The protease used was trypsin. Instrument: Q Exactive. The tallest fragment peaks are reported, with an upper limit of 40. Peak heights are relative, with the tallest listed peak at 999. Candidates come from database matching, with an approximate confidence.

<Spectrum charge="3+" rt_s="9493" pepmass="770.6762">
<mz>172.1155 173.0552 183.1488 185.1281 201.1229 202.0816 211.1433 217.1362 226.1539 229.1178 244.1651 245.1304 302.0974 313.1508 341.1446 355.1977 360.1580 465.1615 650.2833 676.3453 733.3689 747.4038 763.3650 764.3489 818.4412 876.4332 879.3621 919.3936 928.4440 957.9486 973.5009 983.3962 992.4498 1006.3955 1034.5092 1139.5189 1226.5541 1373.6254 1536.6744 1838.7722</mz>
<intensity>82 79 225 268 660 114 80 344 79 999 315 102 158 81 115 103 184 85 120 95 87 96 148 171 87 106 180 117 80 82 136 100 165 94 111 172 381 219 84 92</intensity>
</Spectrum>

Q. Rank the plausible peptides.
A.
#1 VEMIGDEYFSFLDNC(mmts)KEPK: 0.99

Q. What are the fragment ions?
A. 244.1651 = y2, 764.3489 = y6, 879.3621 = y7, 992.4498 = y8, 1139.5189 = y9, 1226.5541 = y10, 1373.6254 = y11, 1536.6744 = y12, 919.3936 = y15^2, 229.1178 = b2, 360.1580 = b3, 226.1539 = y2-H2O, 355.1977 = y3-H2O, 201.1229 = a2, 173.0552 = internal GD, 217.1362 = internal MI-CO, 245.1304 = internal MI, 302.0974 = internal GDE, 465.1615 = internal GDEY

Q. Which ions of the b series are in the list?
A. b2 and b3.

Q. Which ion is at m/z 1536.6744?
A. The peak at m/z 1536.6744 belongs to y12, i.e. the last 12 residues (YFSFLDNCKEPK), charge 1+.

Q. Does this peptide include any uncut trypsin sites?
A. Yes, 1: after K16.